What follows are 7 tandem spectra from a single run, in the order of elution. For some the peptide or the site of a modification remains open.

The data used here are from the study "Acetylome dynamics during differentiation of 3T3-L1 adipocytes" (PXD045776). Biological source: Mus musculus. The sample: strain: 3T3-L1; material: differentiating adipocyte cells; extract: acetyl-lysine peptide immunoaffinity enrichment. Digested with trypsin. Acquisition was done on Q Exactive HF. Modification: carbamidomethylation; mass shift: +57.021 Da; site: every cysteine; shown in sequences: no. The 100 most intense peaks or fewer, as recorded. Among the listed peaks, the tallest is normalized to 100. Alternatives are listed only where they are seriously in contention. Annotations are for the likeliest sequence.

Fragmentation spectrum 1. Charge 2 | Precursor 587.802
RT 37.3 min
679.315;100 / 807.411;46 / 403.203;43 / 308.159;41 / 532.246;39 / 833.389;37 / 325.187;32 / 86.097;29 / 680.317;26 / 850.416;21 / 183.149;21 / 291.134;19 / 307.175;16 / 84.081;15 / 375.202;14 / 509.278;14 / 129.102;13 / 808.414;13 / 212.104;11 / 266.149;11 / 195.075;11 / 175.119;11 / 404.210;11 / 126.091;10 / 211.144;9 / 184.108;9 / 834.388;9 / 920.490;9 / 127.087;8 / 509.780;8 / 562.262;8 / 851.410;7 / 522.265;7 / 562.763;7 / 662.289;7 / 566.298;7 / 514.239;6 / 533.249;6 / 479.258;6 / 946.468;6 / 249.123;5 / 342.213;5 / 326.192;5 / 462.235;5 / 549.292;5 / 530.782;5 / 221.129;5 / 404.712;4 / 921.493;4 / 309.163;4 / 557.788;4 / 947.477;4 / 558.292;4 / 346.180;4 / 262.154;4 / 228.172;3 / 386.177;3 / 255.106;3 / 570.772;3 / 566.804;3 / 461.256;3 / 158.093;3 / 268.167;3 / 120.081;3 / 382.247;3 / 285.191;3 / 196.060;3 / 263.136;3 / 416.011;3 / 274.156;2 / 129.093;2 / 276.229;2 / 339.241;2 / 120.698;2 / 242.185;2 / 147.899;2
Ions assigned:
ion	m/z
y6	679.315
y4	403.203
b3-NH3	308.159
y5	532.246
b3	325.187
imm. L/I	86.097
y6+i	680.317
int. PI-CO	183.149
b3-H2O	307.175
b2	212.104
b2-NH3	195.075
y1	175.119
y4+i	404.210
imm. K(ac)-NH3	126.091
int. PI	211.144
a2	184.108
y6-NH3	662.289
y5-H2O	514.239
y5+i	533.249
b3+i	326.192
b3-NH3+i	309.163
y3	346.180
y4-NH3	386.177
y1-NH3	158.093
imm. F	120.081
Putative IDs:
#1 NPIK(ac)FEGGNR picked at isotope +1 (confidence 85%)
Chemical formula: C51H80N16O16; Theoretical neutral mass: 1172.5938 Da

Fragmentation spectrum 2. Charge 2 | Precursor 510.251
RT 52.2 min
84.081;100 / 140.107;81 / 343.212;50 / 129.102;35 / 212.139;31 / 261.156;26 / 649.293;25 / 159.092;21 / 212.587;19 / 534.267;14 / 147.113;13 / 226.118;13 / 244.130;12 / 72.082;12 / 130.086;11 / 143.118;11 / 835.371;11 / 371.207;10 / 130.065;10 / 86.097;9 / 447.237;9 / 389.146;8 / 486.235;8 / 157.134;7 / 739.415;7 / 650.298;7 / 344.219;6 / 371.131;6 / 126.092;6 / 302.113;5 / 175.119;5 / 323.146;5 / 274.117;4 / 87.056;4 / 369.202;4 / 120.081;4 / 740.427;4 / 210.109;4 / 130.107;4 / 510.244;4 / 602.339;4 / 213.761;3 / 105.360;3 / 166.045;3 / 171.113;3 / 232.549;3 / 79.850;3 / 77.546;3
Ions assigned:
ion	m/z
imm. K-NH3	84.081
a2	343.212
y1-H2O	129.102
y2	261.156
y5	649.293
imm. W	159.092
y4	534.267
y1	147.113
y2-NH3	244.130
y1-NH3	130.086
y6	835.371
b2	371.207
y3	447.237
int. WDS	389.146
b3	486.235
a1	157.134
y5+i	650.298
a2+i	344.219
imm. N	87.056
y1-H2O+i	130.107
Putative IDs:
#1 K(prop)WDSWNK (confidence 85%)
Chemical formula: C48H66N12O13; Theoretical neutral mass: 1018.4872 Da

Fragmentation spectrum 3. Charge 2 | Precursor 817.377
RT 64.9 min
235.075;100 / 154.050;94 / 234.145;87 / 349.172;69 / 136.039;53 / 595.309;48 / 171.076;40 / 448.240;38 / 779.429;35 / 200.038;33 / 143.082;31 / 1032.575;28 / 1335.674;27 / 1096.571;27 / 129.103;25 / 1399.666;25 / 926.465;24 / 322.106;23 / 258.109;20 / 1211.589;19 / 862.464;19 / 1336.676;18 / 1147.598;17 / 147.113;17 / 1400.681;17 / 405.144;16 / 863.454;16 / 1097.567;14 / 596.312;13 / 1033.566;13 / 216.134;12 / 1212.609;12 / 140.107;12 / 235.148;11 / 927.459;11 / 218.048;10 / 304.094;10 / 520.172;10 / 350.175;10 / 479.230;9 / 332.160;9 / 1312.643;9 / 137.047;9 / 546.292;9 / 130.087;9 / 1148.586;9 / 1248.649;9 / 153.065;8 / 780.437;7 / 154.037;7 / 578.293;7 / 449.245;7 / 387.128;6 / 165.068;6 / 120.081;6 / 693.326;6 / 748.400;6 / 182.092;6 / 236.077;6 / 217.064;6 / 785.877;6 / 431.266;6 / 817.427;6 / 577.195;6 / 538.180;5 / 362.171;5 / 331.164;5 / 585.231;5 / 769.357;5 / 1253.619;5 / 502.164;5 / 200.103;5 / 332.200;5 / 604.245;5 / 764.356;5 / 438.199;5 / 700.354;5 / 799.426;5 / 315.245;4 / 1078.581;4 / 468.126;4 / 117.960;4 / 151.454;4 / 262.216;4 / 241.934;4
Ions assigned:
ion	m/z
b2	235.075
y2	234.145
y3	349.172
y5	595.309
b2-CH4SO	171.076
y4	448.240
y9	1096.571
y1-H2O	129.103
y12	1399.666
y7	926.465
b3	322.106
b3-CH4SO	258.109
y10	1211.589
y1	147.113
y12+i	1400.681
b4-H2O	405.144
y9+i	1097.567
y5+i	596.312
y2-H2O	216.134
y2+i	235.148
b3-H2O	304.094
b5-H2O	520.172
y3+i	350.175
int. MK(lac)F	479.230
y11	1312.643
y1-NH3	130.087
y4+i	449.245
imm. F	120.081
b2+i	236.077
b2-H2O	217.064
b6-H2O	577.195
b5	538.180
int. FVD	362.171
y3-H2O	331.164
Putative IDs:
#1 SM(ox)STDGLMK(lac)FVDSK (confidence 75%)

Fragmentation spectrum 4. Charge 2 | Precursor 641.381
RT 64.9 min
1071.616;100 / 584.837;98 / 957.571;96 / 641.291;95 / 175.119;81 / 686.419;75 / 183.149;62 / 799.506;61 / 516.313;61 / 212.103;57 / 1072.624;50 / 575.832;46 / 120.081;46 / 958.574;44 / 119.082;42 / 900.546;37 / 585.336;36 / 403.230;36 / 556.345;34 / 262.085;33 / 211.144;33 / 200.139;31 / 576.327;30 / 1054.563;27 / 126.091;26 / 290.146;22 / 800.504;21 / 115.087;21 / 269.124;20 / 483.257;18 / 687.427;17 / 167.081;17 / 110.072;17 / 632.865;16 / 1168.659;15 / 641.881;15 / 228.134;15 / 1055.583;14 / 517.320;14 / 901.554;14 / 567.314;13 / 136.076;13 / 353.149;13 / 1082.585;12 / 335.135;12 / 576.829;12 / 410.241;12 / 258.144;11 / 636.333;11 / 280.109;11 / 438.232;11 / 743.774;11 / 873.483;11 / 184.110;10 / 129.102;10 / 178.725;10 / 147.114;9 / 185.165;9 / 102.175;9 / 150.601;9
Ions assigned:
ion	m/z
y9	1071.616
y10^2	584.837
y8	957.571
y1	175.119
y5	686.419
a2	183.149
y6	799.506
y4	516.313
int. PN	212.103
y9+i	1072.624
y10-H2O^2	575.832
y8+i	958.574
y7	900.546
y10^2+i	585.336
y3	403.230
b2	211.144
imm. K(ac)-NH3	126.091
y2	290.146
y6+i	800.504
int. PNG	269.124
b5	483.257
y5+i	687.427
p-NH3^2	632.865
y10	1168.659
y4+i	517.320
y7+i	901.554
int. PN-CO	184.110
Putative IDs:
#1 LPNGTLK(ac)IIDR (confidence 99%)
Chemical formula: C57H100N16O17; Theoretical neutral mass: 1280.7452 Da

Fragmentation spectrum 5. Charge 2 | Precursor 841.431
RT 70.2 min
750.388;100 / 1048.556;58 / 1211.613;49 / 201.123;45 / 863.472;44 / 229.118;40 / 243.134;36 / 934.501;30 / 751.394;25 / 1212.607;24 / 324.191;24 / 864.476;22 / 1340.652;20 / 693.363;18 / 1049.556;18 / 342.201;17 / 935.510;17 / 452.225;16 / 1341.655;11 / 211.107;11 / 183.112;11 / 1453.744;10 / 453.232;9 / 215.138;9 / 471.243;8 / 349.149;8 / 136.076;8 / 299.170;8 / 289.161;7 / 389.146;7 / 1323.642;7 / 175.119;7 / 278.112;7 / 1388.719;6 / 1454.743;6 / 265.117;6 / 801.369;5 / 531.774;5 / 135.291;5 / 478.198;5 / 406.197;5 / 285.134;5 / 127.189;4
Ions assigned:
ion	m/z
y6	750.388
y9	1048.556
y10	1211.613
a2	201.123
y7	863.472
b2	229.118
int. LE	243.134
y8	934.501
y6+i	751.394
y10+i	1212.607
b3-H2O	324.191
y7+i	864.476
y11	1340.652
y5	693.363
y9+i	1049.556
b3	342.201
y8+i	935.510
y3	452.225
y11+i	1341.655
b2-H2O	211.107
y12	1453.744
y3+i	453.232
int. LE-CO	215.138
b4	471.243
int. YNA	349.149
imm. Y	136.076
int. NAL	299.170
y2	289.161
y11-NH3	1323.642
y1	175.119
int. YN	278.112
y12+i	1454.743
b7-H2O	801.369
int. LEY	406.197
Putative IDs:
#1 EVLEYNALGGK(prop)YNR (confidence 90%)
Chemical formula: C75H116N20O24; Theoretical neutral mass: 1680.8471 Da

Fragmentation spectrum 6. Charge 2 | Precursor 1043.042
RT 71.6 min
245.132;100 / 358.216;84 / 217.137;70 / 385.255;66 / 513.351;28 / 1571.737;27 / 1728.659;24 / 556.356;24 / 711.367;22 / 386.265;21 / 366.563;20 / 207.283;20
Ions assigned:
ion	m/z
b2	245.132
b3	358.216
a2	217.137
y3	385.255
Putative IDs:
#1 MILIQDGSQNTNVDK(ac)PLR picked at isotope +1 (confidence 45%)

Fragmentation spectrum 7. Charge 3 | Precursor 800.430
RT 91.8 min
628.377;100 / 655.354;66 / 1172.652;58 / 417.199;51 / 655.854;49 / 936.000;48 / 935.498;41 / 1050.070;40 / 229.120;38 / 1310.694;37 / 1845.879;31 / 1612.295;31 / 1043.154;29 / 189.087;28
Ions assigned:
ion	m/z
y6	628.377
y11^2	655.354
y10	1172.652
b4	417.199
y11^2+i	655.854
y16^2+i	936.000
y16^2	935.498
int. LD	229.120
b2	189.087
Putative IDs:
#1 TSLDLYANVIHCK(prop)SLPGVVTR (confidence 35%)